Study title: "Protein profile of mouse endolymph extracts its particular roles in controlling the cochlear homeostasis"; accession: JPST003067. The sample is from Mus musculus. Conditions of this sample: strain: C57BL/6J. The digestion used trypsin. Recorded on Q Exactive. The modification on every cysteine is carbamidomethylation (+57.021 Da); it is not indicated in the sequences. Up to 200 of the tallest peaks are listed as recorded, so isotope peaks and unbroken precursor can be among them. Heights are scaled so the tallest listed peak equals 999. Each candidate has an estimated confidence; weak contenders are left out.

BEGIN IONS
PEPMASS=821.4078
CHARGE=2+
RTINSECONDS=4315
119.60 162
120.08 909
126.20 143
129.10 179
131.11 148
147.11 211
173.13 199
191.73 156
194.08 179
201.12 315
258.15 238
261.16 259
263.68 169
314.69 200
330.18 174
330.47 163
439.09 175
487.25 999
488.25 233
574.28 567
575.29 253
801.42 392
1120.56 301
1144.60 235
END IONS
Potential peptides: {"VTFSSGYVNLSPENK": "very strong, 99%"}
PTMs: none | Calculated monoisotopic mass: 1640.8046 Da | Cleavages seen: 7 of 14 | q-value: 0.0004 | Order taken from the database: V1-T2, F3-S5, G6-V8, N9-L10, P12-E13
Peak assignments: 120.08 -> Imm-F | 129.10 -> y1-H2O | 147.11 -> y1 | 173.13 -> a2 | 201.12 -> b2 | 261.16 -> y2 | 330.18 -> b3-H2O | 487.25 -> y4 | 488.25 -> y4 M+1 | 574.28 -> y5 | 575.29 -> y5 M+1 | 801.42 -> y7 | 1120.56 -> y10